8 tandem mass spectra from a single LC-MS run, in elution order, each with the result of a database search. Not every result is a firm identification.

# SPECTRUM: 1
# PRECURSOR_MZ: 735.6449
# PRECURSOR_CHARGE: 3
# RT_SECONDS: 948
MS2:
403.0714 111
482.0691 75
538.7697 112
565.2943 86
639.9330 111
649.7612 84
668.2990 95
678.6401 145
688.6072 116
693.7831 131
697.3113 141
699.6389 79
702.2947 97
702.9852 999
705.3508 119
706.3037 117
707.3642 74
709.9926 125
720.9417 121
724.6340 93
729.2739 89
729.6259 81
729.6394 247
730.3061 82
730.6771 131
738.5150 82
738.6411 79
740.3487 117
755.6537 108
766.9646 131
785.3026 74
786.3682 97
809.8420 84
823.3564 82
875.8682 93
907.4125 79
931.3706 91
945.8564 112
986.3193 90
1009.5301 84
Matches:
#1 NSSRDS(ph)GRGDSVSDSGSDALR, unlikely
#2 NSSRDSGRGDS(ph)VSDSGSDALR, unlikely
#3 NSS(ph)RDSGRGDSVSDSGSDALR, unlikely
#4 NS(ph)SRDSGRGDSVSDSGSDALR, unlikely
These differ only in where the modification sits.
Identified fragments for the leading candidate: p-98^3 (702.9852), p-18^3 (729.6394), y7 (705.3508), b12^2 (649.7612), y16^2 (823.3564), y9 (907.4125), b15-18^2 (785.3026)

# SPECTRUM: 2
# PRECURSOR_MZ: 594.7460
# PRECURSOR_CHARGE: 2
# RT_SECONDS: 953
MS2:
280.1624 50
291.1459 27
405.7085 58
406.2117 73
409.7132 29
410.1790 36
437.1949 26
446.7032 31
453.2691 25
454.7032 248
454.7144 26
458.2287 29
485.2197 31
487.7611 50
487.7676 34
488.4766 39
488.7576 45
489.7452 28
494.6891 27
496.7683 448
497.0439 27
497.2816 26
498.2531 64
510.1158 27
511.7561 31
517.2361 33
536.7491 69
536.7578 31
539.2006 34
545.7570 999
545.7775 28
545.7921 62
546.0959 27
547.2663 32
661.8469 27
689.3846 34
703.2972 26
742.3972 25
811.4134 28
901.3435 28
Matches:
#1 S(ph)LPSS(ph)PERR, likely
#2 S(ph)LPS(ph)SPERR, unlikely
These differ only in where the modification sits.
Identified fragments for the leading candidate: p-98^2 (545.7570), y7^2 (454.7032), y7-98^2 (405.7085), b3-98 (280.1624)

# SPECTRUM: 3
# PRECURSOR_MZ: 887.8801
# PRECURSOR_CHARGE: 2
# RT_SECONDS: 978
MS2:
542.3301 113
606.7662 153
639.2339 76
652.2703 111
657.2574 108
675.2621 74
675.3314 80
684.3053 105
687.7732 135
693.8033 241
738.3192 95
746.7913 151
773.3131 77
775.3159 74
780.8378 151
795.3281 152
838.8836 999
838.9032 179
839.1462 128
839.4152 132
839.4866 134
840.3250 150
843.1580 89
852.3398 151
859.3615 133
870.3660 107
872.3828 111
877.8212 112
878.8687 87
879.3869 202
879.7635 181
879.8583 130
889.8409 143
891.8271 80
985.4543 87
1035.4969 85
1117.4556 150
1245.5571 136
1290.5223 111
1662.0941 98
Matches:
#1 SEGDGTQDIVDKS(ph)SEK, possible
#2 SEGDGTQDIVDKSS(ph)EK, possible
These differ only in where the modification sits.
Identified fragments for the leading candidate: p-98^2 (838.8836), y12^2 (693.8033), b11 (1117.4556), b12 (1245.5571), y7 (872.3828), b7-18 (657.2574), p-18^2 (878.8687), y8 (985.4543), y6-98 (675.3314), y6 (773.3131), b7 (675.2621)

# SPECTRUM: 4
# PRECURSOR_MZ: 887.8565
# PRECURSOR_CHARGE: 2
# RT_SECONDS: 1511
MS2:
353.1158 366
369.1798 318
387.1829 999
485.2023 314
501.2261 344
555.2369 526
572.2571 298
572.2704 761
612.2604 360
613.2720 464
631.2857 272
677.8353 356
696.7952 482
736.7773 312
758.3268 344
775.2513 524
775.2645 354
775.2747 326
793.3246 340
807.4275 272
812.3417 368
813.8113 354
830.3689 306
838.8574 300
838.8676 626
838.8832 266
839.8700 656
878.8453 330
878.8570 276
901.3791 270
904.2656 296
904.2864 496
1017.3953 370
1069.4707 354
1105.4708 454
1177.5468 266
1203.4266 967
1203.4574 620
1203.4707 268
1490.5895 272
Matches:
#1 DGLTNAGELESDS(ph)GSDK, possible
#2 DGLTNAGELESDSGS(ph)DK, unlikely
#3 DGLTNAGELES(ph)DSGSDK, unlikely
These differ only in where the modification sits.
Identified fragments for the leading candidate: b4 (387.1829), y11 (1203.4266), b6 (572.2704), p-98^2 (838.8676), b6-17 (555.2369), y7 (775.2513), y8 (904.2864), y11-98 (1105.4708), y9 (1017.3953), b7-17 (612.2604), b11-18 (1069.4707), b5 (501.2261), b8 (758.3268), y15-17^2 (793.3246), p-18^2 (878.8453), b4-18 (369.1798), y14-17^2 (736.7773)

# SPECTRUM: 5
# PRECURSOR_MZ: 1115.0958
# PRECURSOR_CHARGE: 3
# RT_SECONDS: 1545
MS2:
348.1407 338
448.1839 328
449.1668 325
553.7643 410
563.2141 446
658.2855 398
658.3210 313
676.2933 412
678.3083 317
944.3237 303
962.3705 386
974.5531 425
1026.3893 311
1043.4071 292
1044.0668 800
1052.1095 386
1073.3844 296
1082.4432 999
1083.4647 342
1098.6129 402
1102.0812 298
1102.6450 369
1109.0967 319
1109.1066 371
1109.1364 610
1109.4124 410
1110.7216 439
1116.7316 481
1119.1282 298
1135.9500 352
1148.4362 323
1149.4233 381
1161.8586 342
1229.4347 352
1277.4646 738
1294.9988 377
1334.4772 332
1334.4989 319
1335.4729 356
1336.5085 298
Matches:
#1 GGTMTDLDEQEDESMETTGKDEDENS(ph)TGNK, possible
#2 GGTMTDLDEQEDESMETTGKDEDENST(ph)GNK, unlikely
These differ only in where the modification sits.
Identified fragments for the leading candidate: p-98^3 (1082.4432), b6 (563.2141), b7 (676.2933), p-17^3 (1109.4124), b7-18 (658.2855), b21^2 (1135.9500), b5 (448.1839), internal-TMTD (449.1668), y20^2 (1148.4362), p-18^3 (1109.0967), y23^2 (1334.4989), y18^2 (1026.3893), y8 (944.3237), y9 (1073.3844)

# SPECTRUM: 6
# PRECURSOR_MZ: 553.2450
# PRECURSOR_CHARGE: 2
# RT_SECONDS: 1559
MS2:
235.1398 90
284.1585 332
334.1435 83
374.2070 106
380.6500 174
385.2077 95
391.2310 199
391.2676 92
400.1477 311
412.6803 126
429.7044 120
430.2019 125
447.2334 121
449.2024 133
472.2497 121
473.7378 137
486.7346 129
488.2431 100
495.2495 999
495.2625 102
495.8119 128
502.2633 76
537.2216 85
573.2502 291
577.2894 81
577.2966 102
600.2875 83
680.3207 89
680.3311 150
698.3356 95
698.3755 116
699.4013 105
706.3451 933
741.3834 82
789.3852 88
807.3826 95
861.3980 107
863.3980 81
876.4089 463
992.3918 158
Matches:
#1 KYVDAETS(ph)L, probable
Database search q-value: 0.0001
Residues the ladder does not order: K1-V3, D4-A5, S8-L9
Identified fragments: b6 (706.3451), b8-98 (876.4089), y3 (400.1477), b3 (391.2310), internal-YVDA (449.2024), b3-17 (374.2070), b5 (577.2966), b4-18 (488.2431), b7 (807.3826), b7-18 (789.3852)

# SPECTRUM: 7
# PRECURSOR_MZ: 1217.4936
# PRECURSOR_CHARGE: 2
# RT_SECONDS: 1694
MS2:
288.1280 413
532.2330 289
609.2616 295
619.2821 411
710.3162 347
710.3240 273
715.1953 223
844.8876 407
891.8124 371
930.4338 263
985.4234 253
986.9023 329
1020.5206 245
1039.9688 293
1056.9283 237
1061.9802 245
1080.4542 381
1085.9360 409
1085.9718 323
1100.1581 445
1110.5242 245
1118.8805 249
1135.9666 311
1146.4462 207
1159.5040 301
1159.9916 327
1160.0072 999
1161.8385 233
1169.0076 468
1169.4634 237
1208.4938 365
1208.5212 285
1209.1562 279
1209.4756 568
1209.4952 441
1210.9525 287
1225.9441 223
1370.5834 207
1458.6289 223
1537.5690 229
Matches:
#1 YTPTS(ph)PSYSPSSPEYTPTS(ph)PK, unlikely
#2 YTPTSPSYS(ph)PSSPEYTPTS(ph)PK, unlikely
#3 YTPTSPSYSPSS(ph)PEYTPTS(ph)PK, unlikely
#4 YTPTS(ph)PSYSPSSPEYTPT(ph)SPK, unlikely
These differ only in where the modification sits.
Identified fragments for the leading candidate: p-18^2 (1208.4938), y6 (710.3162), y20^2 (1135.9666), y5 (609.2616), b5-98 (532.2330), y10-17 (1169.4634), y12 (1370.5834)

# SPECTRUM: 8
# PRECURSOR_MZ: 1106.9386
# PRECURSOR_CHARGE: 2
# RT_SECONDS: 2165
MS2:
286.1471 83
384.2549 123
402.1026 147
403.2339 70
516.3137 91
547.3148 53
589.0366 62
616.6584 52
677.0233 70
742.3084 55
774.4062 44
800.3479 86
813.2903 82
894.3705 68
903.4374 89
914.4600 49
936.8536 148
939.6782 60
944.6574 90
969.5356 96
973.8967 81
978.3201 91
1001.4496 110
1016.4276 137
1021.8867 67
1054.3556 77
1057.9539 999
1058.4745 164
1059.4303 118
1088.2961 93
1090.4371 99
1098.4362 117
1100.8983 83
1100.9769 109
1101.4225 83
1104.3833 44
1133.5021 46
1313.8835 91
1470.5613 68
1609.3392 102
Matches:
#1 GLVAAYS(ph)GDS(ph)DNEEELVER, possible
#2 GLVAAY(ph)SGDS(ph)DNEEELVER, unlikely
#3 GLVAAY(ph)S(ph)GDSDNEEELVER, unlikely
These differ only in where the modification sits.
Identified fragments for the leading candidate: p-98^2 (1057.9539), p-17^2 (1098.4362), y4 (516.3137), y7 (903.4374), y2-18 (286.1471), y3 (403.2339), b14-98 (1470.5613), y17^2 (1021.8867), b7 (742.3084), y6 (774.4062)

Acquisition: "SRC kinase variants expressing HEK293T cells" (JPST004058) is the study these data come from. Source species: Homo sapiens. Sample details: strain: HEK293T; material: cell lysate; extract: TiO2 phosphopeptide enrichment; genotype: GFP only (control). Digestion of the proteins employed trypsin.